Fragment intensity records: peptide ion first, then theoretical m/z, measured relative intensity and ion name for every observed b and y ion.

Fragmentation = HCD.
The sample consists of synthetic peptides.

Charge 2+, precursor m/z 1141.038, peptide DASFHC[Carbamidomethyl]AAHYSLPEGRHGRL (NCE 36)
187.071 4 b2
274.103 8 b3
288.203 2 y2
345.224 12 y3
482.283 31 y4
558.231 27 b5
695.406 31 y6
711.373 2 y12++
718.261 24 b6
782.411 6 y14++
789.298 24 b7
860.336 33 b8
862.426 10 y15++
921.501 12 y8
930.955 14 y16++
997.394 20 b9
1004.490 6 y17++
1034.585 4 y9
1048.006 6 y18++
1075.490 31 b19++
1083.524 100 y19++
1121.617 6 y10
1160.458 10 b10
1247.490 6 b11
1284.681 6 y11
1360.574 4 b12

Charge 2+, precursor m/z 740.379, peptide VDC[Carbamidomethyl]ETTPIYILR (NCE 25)
175.119 5 y1
215.103 6 b2
288.203 12 y2
375.133 19 b3
387.747 1 y6++
401.287 8 y3
504.176 12 b4
564.350 11 y4
605.224 7 b5
633.332 34 y10++
677.434 2 y5
690.845 3 y11++
706.271 6 b6
774.487 100 y6
875.535 40 y7
916.408 1 b8
976.583 54 y8
1079.471 2 b9
1105.625 24 y9
1192.555 2 b10
1265.656 6 y10
1380.683 3 y11

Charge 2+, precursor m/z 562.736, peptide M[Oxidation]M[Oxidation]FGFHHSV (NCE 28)
118.086 3 y1
205.118 24 y2
295.078 57 b2
342.177 42 y3
415.701 4 y7++
442.146 15 b3
460.681 23 b7++
479.236 23 y4
489.219 24 y8++
504.197 34 b8++
626.305 21 y5
646.236 7 b5
683.326 60 y6
783.295 31 b6
830.394 100 y7
920.354 6 b7
977.430 15 y8

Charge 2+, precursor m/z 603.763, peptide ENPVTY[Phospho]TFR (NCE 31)
175.119 7 y1
244.093 15 b2
322.187 4 y2
341.146 2 b3
384.160 2 y5++
423.235 8 y3
433.694 2 y6++
482.220 85 y7++
539.242 1 y8++
666.265 23 y4
767.312 100 y5
866.381 28 y6
963.434 60 y7
1077.476 2 y8